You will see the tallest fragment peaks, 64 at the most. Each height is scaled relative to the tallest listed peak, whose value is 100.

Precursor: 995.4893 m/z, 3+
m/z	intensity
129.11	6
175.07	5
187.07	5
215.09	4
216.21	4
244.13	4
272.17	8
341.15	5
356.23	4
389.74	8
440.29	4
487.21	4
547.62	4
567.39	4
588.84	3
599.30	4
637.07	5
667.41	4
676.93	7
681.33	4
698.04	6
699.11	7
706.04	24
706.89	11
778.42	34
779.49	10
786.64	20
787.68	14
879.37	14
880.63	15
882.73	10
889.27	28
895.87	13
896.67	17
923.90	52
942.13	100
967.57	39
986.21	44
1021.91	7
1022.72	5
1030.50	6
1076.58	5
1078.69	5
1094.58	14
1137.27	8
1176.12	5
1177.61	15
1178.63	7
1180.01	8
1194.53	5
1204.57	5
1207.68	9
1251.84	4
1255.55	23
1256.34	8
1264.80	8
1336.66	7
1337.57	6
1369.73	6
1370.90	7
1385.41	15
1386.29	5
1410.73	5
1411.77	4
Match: QSPPLAGREEEPGLGDSGIQSTPGSGHAPR
How sure: highly likely
Calculated monoisotopic mass: 2983.4384 Da
Explained intensity: 37%
Backbone bonds with an ion: 11 of 29
Protein's organism: Mus musculus
Observed mass: 2983.446 Da
Residues whose order the peaks leave open: Q1-S2, P4-E11, P12-S17, Q20-S21, G24-A28
Peak annotations: 175.07 is y1, 272.17 is y2, 681.33 is y7, 341.15 is y7++, 778.42 is y8, 389.74 is y8++, 879.37 is y9, 440.29 is y9++, 1094.58 is y11, 1207.68 is y12, 1264.80 is y13, 895.87 is y19++, 1336.66 is y27++, 1385.41 is y28++, 923.90 is y28+++, 216.21 is b2, 1194.53 is b11, 889.27 is b18++, 1076.58 is y11-H2O, 1177.61 is b11-NH3, 880.63 is b18-H2O++, 1178.63 is b11-NH3 13C

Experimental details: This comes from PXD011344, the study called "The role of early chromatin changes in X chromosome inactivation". Origin (species): Mus musculus. Peptides were generated by digestion with trypsin. Acquired on Orbitrap Fusion with HCD. Fragment tolerance: 0.5 m/z.